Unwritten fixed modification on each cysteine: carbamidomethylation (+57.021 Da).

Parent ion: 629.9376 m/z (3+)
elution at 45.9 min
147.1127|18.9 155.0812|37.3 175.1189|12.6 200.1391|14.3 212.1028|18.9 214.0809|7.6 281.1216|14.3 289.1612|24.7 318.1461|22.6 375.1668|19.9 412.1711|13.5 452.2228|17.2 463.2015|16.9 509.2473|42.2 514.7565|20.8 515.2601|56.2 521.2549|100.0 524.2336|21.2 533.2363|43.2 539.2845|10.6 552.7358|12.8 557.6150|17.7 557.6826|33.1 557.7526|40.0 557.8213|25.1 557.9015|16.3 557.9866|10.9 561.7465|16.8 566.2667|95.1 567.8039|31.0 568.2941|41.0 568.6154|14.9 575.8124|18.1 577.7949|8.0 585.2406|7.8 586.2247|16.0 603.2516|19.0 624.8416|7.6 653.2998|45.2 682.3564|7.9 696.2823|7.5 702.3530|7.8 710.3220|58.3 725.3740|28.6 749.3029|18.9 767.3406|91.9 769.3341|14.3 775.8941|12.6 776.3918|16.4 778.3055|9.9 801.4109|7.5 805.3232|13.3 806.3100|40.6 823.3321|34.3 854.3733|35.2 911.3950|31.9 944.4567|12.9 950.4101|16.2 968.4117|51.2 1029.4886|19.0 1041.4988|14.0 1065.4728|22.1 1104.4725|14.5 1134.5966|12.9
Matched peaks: 175.1189: y1 +R | 289.1612: y3 +GG | 452.2228: y4 +Y | 509.2473: y5 +G | 566.2667: y6 +G | 653.2998: y7 +S | 710.3220: y8 +G | 767.3406: y9 +G | 854.3733: y10 +S | 911.3950: y11 +G | 968.4117: y12 +G | 1065.4728: y13 +P | 533.2363: y13++ | 561.7465: y14++ +G | 155.0812: b2 +GP | 318.1461: b3 +Y | 375.1668: b4 +G | 603.2516: b7 +GGN | 823.3321: b9 +YG | 950.4101: y12-H2O | 524.2336: y13-H2O++ | 1104.4725: y14-H2O | 552.7358: y14-H2O++ | 585.2406: b7-H2O | 586.2247: b7-NH3 | 805.3232: b9-H2O | 806.3100: b9-NH3 | 212.1028: GPG internal
Best candidate: GPYGGGNYGPGGSGGSGGYGGR
How sure: 99%
Chemical formula: C79H110N26O29; Theoretical neutral mass: 1886.7932 Da; Matched intensity: 55%; Bond coverage: 17 of 21; Species: Homo sapiens

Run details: Organism(s): Homo sapiens. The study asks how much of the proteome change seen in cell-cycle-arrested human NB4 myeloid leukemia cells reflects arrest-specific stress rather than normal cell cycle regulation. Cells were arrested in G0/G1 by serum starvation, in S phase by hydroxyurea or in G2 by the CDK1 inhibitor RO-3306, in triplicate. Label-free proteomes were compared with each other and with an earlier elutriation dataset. Experimental condition: strain: NB4; material: cells; medium: RPMI-1640; method: label-free nanoLC-MS/MS, Q Exactive, Top10 HCD. Fragmentation used: HCD.